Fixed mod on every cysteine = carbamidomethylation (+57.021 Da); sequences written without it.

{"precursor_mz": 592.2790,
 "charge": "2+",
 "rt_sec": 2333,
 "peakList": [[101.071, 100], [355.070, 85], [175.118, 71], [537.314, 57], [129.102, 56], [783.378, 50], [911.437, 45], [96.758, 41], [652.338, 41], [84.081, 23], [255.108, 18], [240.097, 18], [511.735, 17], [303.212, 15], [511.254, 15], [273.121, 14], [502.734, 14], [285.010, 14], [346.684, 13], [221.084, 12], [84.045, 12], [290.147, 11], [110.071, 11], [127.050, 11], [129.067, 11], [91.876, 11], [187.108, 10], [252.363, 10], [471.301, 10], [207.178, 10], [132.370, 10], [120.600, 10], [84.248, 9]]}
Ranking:
#1 GSQQMDAYKR | near certain
Mods: none; Monoisotopic mass: 1182.5452 Da; Explained intensity: 55%; Protein: Glutathione S-transferase omega (TRIADDRAFT_62357, B3SDJ8); Order taken from the database: G1-Q3, A7-Y8
Fragment ions:
84.045,imm(Q-17)
84.081,imm(K-17)
101.071,imm(Q)
127.050,b2-18
175.118,y1
255.108,b3-18
273.121,b3
303.212,y2
511.735,y8-17^2
537.314,y4
652.338,y5
783.378,y6
911.437,y7

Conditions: Sample species: Trichoplax sp. H2. Conditions of this sample: material: whole animals. The protease here was trypsin. Spectra were recorded on Q Exactive using HCD fragmentation.